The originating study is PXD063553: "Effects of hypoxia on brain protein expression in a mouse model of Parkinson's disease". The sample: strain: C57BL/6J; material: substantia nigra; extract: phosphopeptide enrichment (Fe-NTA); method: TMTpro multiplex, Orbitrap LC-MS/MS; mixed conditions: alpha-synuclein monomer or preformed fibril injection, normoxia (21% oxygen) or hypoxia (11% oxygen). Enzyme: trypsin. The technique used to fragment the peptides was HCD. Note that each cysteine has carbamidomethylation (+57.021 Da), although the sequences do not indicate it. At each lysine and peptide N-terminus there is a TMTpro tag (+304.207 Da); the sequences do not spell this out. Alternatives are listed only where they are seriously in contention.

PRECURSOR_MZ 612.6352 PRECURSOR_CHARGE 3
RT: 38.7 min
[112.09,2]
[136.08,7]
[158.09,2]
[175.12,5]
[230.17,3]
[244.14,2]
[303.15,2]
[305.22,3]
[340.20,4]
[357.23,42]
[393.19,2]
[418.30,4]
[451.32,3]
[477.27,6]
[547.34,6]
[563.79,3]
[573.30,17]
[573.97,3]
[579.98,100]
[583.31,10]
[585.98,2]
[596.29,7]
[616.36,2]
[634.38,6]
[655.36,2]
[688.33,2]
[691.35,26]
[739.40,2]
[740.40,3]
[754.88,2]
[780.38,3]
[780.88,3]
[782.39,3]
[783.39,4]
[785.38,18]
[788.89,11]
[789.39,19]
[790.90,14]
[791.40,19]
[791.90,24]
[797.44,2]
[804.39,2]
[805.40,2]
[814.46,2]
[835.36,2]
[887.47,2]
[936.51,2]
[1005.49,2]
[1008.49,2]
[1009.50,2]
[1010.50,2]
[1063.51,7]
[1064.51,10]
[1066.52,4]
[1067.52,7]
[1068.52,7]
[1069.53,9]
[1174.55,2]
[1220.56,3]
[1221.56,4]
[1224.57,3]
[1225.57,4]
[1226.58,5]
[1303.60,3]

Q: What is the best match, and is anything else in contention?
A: LESYRPDTDLS[Phospho]R - 99%

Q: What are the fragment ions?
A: 175.12 -> y1, 418.30 -> b1, 547.34 -> b2, 634.38 -> b3, 797.44 -> b4, 477.27 -> b5 2+, 583.31 -> b7 2+, 691.35 -> b9 2+, 158.09 -> y1-NH3, 244.14 -> y2-H3PO4, 357.23 -> y3-H3PO4, 573.30 -> y5-H3PO4, 688.33 -> y6-H3PO4, 785.38 -> y7-H3PO4, 393.19 -> y7-H3PO4 2+, 596.29 -> y10-H3PO4 2+, 616.36 -> b3-H2O, 936.51 -> b5-NH3, 579.98 -> precursor-H3PO4 3+, 112.09 -> imm. R-NH3, 136.08 -> imm. Y, 305.22 -> cleaved tag

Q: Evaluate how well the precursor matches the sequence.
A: Calculated m/z: 612.6335; error: +2.8 ppm.

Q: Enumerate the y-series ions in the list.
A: y1.